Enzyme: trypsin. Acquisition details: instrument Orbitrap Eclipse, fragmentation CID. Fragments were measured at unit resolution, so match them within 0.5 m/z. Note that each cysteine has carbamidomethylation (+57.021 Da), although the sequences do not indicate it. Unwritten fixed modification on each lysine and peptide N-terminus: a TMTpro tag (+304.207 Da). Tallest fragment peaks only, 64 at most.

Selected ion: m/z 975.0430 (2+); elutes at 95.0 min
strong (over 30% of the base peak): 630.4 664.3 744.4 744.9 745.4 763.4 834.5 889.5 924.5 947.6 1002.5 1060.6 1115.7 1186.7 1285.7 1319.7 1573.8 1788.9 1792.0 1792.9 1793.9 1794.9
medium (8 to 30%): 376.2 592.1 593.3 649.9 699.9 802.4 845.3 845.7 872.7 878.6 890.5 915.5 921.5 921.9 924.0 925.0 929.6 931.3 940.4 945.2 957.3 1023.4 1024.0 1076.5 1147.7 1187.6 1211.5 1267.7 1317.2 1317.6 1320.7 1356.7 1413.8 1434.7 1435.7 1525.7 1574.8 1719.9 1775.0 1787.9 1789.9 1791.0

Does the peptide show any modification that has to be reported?
None.

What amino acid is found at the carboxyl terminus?
Arginine, written R.

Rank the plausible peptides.
ACGAVALLSGDVATALR, probability 99%

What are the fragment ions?
630.4	y6
802.4	y8
889.5	y9
1002.5	y10
1115.7	y11
1186.7	y12
1285.7	y13
1356.7	y14
1413.8	y15
1573.8	y16
376.2	b1
593.3	b3
664.3	b4
763.4	b5
834.5	b6
947.6	b7
1060.6	b8
1147.7	b9
1319.7	b11
1775.0	b16
1267.7	y13-H2O
929.6	b7-H2O
890.5	y9 iso1
1187.6	y12 iso1
1320.7	b11 iso1
1574.8	y16 iso1

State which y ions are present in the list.
y6, y8, y9, y10, y11, y12, y13, y14, y15 and y16.